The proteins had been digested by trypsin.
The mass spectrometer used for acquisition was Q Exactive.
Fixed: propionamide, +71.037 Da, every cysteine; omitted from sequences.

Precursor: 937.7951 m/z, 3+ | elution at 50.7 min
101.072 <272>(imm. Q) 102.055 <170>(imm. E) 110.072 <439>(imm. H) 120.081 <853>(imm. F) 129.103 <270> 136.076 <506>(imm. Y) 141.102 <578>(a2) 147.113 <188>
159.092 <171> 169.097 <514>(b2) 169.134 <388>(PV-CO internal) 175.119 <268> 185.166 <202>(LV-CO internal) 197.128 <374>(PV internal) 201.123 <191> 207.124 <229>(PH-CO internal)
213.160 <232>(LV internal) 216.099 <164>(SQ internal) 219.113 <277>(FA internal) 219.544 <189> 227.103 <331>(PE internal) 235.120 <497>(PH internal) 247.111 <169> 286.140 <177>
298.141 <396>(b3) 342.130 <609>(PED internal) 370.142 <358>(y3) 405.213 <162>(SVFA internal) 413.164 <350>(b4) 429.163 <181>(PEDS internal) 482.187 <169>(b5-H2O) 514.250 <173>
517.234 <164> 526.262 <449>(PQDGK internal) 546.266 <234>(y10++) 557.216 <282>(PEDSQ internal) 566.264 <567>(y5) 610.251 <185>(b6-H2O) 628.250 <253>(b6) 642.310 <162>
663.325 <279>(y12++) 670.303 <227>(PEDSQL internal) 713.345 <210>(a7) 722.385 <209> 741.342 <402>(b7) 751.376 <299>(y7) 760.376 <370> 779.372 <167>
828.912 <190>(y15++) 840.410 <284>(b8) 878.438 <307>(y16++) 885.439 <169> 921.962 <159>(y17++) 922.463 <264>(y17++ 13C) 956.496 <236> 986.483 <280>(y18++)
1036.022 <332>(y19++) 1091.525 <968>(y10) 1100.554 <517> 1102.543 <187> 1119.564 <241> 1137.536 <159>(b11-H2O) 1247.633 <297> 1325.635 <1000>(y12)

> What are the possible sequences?
APEDSQLVESVFALPHPQDGKPVYGM, probability 99%

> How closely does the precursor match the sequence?
Calculation gives m/z 937.7935, hence an error of +1.8 ppm.

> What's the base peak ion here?
Peak m/z 1325.635 -> y12: the last 12 residues (PHPQDGKPVYGM), charge 1+.